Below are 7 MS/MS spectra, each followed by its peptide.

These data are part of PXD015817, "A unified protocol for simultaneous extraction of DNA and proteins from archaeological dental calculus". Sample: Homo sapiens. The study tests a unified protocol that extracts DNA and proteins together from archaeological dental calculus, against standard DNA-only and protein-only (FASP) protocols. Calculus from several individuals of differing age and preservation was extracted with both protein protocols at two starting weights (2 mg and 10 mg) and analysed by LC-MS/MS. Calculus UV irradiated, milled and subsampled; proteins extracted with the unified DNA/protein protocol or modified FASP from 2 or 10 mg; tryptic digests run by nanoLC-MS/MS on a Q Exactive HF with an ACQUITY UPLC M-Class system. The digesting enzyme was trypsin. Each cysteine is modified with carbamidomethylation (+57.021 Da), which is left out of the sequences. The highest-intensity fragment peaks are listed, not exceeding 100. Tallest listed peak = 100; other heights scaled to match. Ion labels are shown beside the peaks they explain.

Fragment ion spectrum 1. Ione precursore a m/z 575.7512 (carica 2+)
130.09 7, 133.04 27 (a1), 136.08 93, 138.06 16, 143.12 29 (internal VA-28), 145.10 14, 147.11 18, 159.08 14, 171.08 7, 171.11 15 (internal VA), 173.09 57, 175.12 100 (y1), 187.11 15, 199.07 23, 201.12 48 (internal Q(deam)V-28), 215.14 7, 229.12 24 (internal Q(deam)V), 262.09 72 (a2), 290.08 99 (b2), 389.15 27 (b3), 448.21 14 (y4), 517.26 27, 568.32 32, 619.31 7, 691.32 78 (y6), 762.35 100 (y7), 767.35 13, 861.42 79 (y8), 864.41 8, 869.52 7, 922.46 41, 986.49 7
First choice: CQ(deam)VAGWGSQ(deam)R
Confidence in the match: 99%
Mods: deamidation on Q2 and deamidation on Q9
Monoisotopic mass: 1149.4873 Da
Species: Homo sapiens
Observed mass: 1149.488 Da
Order taken from the database: C1-Q2, G5-W6, G7-Q9

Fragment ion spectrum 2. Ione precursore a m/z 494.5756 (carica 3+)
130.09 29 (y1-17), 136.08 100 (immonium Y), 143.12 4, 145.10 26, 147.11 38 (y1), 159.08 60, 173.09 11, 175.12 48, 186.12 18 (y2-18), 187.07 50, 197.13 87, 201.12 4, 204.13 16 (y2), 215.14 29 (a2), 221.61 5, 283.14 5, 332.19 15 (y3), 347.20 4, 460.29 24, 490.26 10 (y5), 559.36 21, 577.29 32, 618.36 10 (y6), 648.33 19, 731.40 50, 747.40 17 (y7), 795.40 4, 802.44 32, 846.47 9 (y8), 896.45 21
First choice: Q(deam)IN(deam)DYVEKGTQGK
Confidence in the match: 90%
Mods: deamidation on Q1 and deamidation on N3
Monoisotopic mass: 1480.7046 Da
Species: Homo sapiens
Observed mass: 1480.705 Da
Order taken from the database: Q1-Y5, G9-T10

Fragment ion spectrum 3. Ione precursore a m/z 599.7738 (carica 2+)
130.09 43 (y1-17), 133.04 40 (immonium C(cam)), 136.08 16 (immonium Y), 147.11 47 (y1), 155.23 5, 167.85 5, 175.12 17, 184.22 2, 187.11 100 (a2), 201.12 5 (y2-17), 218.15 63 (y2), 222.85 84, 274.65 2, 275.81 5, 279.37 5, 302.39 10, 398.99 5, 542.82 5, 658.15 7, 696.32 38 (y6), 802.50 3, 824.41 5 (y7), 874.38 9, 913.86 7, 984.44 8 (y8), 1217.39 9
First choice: DVCKN(deam)YAEAK
Confidence in the match: 90%
Mods: deamidation on N5
Monoisotopic mass: 1197.5336 Da
Species: Homo sapiens
Observed mass: 1197.533 Da
Order taken from the database: D1-V2, N5-E8

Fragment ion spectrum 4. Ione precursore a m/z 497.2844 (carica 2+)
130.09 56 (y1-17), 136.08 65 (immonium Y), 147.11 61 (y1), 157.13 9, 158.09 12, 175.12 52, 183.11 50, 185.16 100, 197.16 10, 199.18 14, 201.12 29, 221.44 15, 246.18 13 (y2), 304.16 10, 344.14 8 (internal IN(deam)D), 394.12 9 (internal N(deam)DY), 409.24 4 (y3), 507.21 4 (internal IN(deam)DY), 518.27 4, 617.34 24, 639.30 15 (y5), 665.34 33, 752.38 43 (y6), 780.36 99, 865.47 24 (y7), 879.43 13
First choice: KLIN(deam)DYVK
Confidence in the match: 95%
Mods: deamidation on N4
Monoisotopic mass: 992.5542 Da
Species: Homo sapiens
Observed mass: 992.554 Da
Order taken from the database: N4-D5

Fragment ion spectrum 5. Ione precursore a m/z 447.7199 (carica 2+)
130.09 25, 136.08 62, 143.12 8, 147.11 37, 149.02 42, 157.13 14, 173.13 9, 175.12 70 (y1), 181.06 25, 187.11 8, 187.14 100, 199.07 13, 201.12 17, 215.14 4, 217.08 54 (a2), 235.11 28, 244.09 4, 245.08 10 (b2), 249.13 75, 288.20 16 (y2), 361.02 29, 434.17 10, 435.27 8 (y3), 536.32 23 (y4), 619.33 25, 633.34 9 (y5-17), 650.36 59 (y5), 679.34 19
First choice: N(deam)Q(deam)NTFLR
Confidence in the match: 99%
Mods: deamidation on N1 and deamidation on Q2
Monoisotopic mass: 893.4243 Da
Species: Homo sapiens
Observed mass: 893.425 Da
Order taken from the database: N1-Q2

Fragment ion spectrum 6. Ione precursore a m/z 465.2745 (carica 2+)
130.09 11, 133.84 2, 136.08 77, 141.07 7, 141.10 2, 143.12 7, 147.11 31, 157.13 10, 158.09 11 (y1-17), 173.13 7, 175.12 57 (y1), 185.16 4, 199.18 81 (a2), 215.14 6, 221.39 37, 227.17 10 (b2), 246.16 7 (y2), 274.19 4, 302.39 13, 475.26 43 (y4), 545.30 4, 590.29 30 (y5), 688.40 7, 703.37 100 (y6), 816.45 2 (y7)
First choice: IILN(deam)QTAR
Confidence in the match: 99%
Mods: deamidation on N4
Monoisotopic mass: 928.5342 Da
Species: Homo sapiens
Observed mass: 928.534 Da
Order taken from the database: Q5-T6

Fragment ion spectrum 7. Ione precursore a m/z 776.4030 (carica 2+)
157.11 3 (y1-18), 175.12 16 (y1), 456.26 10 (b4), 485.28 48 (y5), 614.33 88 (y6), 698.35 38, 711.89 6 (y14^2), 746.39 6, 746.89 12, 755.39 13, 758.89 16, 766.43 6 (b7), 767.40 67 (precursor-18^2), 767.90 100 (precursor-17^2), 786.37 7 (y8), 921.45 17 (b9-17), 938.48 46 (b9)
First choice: EGLRGPRGDQ(deam)GPVGR
Confidence in the match: 90%
Mods: deamidation on Q10
Monoisotopic mass: 1550.7914 Da
Species: Homo sapiens
Observed mass: 1550.791 Da
Order taken from the database: G2-R4, G5-R7, G8-D9, G11-G14